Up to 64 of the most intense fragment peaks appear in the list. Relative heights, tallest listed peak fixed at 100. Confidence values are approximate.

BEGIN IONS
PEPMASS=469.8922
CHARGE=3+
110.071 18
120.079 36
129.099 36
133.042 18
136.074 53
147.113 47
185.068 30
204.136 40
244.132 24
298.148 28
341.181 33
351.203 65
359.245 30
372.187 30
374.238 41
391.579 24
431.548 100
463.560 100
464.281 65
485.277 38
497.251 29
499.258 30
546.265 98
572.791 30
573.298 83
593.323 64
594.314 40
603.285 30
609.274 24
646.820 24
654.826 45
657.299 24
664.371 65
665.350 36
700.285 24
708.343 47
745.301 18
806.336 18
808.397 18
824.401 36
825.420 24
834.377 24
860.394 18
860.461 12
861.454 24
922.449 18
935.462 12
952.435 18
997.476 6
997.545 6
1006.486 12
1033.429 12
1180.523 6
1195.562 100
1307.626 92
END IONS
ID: DPDKQC(+57.02)AELFGK (firm, 99%)
Elemental formula: C60H94N16O21S; Calculated monoisotopic mass: 1406.6500 Da; Precursor error: +3.4 ppm; Matched intensity: 36%; Bonds covered: 9 of 11; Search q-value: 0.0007; Order not shown by the fragments: D3-Q5
Explained peaks:
120.079	imm. F
133.042	imm. C(cam)
147.113	y1
204.136	y2
341.181	PDK internal
351.203	y3
372.187	DKQ internal
431.548	y11+++
464.281	y4
593.323	y5
646.820	y11++
664.371	y6
824.401	y7
1195.562	y10

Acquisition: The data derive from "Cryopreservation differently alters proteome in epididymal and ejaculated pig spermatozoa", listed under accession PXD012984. Source organism: Sus scrofa domesticus. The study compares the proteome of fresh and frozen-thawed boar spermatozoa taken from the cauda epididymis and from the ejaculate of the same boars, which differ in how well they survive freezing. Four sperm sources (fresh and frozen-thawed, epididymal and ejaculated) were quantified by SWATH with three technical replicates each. Sample conditions: material: spermatozoa. Proteolysis: trypsin. Instrument = TripleTOF 5600.